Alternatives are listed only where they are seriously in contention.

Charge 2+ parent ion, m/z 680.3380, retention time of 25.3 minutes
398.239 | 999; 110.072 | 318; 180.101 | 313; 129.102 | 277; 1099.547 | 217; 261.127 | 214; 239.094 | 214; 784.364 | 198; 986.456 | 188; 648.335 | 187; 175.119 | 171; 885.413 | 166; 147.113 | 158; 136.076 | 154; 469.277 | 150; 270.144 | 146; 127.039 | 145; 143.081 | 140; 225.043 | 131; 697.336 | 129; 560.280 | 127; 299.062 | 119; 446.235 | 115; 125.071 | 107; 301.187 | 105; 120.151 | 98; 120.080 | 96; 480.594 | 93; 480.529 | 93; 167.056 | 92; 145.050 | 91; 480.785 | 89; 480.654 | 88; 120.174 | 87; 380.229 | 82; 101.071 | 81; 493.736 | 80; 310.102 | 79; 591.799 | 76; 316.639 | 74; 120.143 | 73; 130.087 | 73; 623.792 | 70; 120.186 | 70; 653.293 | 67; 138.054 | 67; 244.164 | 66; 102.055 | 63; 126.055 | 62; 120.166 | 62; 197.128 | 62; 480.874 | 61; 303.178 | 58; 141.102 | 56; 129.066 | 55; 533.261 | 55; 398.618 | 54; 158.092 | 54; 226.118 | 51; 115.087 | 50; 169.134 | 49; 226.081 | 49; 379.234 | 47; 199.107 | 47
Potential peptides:
* IM[+15.9949]LTTSHNPSSR [almost certain]
Modifications: oxidation on M2
Elemental formula: C55H94N18O20S
Theoretical neutral mass: 1358.6612 Da
Cleavages seen: 9 of 11
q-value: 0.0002
Neutral mass: 1358.661 Da
Stretches of unproven order: P9-S11
Assignments: Imm-H (110.07); y10 (1099.55); b2 (261.13); y7 (784.36); y9 (986.46); p-CH4SO++ (648.34); y1 (175.12); y8 (885.41); y6 (697.34); y5 (560.28); y4 (446.24); y9++ (493.74); y11-CH4SO++ (591.80); y11++ (623.79); b2-CH4SO (197.13); y1-NH3 (158.09)

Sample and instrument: Taxonomy: Drosophila melanogaster. The proteins were cleaved with trypsin. These are HCD spectra acquired on Q Exactive.